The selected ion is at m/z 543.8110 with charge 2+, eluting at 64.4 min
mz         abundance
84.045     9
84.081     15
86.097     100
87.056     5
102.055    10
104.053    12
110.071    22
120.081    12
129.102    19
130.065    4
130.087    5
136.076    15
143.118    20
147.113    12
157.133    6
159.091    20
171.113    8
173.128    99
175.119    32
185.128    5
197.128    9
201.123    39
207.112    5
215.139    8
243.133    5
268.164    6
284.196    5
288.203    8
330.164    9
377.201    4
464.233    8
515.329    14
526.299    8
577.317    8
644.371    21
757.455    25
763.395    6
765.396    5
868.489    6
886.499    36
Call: SLELENLLR (0.99)
Chemical formula: C47H83N13O16; Intensity explained: 64%; Backbone bonds with an ion: 6 of 8; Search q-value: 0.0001; Measured neutral mass: 1085.607 Da
Peaks accounted for: 84.045: imm(E-H2O), 86.097: imm(L/I), 87.056: imm(N), 102.055: imm(E), 173.128: a2, 175.119: y1, 201.123: b2, 215.139: internal LE-CO, 243.133: internal LE, 288.203: y2, 330.164: b3, 515.329: y4, 644.371: y5, 757.455: y6, 868.489: y7-H2O, 886.499: y7

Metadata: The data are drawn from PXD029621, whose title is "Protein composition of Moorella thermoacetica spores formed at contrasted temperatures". This one is from Moorella thermoacetica ATCC 39073. Sample details: strain: ATCC 39073; material: spores; treatment: sporulation at 55 °C; medium: meat liver agar; extract: total spore protein extract. Digested with trypsin. Fragmentation by HCD; spectra measured on Exactive Plus.